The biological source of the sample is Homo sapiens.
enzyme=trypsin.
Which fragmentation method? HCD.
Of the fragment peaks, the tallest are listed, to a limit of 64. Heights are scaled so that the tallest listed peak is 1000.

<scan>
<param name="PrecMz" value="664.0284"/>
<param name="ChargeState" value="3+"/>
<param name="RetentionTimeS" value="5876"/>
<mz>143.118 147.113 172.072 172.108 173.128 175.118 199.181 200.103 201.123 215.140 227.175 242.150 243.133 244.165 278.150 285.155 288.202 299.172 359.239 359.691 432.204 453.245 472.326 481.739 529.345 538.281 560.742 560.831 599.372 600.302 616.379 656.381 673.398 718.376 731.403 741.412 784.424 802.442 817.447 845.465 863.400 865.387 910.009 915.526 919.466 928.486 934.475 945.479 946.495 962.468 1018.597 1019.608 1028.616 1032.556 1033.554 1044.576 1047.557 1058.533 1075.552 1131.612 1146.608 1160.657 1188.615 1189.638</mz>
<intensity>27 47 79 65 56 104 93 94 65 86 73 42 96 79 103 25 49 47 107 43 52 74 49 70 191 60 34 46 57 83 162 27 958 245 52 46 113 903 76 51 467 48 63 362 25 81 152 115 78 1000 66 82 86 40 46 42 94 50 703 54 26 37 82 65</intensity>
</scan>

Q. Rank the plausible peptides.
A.
#1 (carb)-QISRDYGVLLEGSGLALR - 99%

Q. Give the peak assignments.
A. 175.12: y1 | 288.20: y2 | 359.24: y3 | 472.33: y4 | 529.35: y5 | 616.38: y6 | 673.40: y7 | 802.44: y8 | 915.53: y9 | 1028.62: y10 | 910.01: y17^2+ | 172.07: b1 | 285.16: b2 | 863.40: b7 | 432.20: b7^2+ | 962.47: b8 | 481.74: b8^2+ | 1075.55: b9 | 538.28: b9^2+ | 784.42: y8-H2O | 1058.53: b9-NH3 | 934.48: a8 | 1047.56: a9 | 173.13: internal IS-CO | 199.18: internal LL-CO | 201.12: internal IS | 215.14: internal LE-CO | 227.18: internal LL | 242.15: internal GLA | 243.13: internal LE